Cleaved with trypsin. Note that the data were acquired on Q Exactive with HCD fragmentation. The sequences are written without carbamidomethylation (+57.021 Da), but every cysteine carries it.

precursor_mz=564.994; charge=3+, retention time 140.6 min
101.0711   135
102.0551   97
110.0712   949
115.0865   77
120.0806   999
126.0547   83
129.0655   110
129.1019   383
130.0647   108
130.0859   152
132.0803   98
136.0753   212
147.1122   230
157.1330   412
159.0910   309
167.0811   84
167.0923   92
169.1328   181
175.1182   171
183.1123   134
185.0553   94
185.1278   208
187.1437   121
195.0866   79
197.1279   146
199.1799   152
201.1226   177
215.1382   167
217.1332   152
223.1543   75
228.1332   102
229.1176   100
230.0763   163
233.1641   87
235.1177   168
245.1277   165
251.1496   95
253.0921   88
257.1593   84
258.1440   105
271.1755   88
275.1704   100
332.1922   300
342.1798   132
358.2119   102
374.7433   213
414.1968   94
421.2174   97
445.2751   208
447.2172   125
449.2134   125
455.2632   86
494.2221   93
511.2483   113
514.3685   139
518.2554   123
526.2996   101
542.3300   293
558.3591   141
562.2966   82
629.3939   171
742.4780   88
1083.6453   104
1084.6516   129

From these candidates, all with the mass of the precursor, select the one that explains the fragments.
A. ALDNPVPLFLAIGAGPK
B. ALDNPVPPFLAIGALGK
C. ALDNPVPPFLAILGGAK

C = ALDNPVPPFLAILGGAK.

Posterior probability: 0.99
Peak annotations:
120.0806 imm. F
129.1019 y1-H2O
130.0859 y1-NH3
147.1122 y1
157.1330 a2
185.1278 b2
201.1226 y2-NH3
228.1332 internal-LGG
257.1593 y3-H2O
258.1440 y3-NH3
275.1704 y3
332.1922 y4
342.1798 internal-PPF
358.2119 internal-PFL
414.1968 b4
445.2751 y5
455.2632 internal-PPFL
494.2221 b5-NH3
511.2483 b5
526.2996 internal-PPFLA
542.3300 y11 2+
558.3591 y6
629.3939 y7
742.4780 y8
1083.6453 y11
1084.6516 y11 13C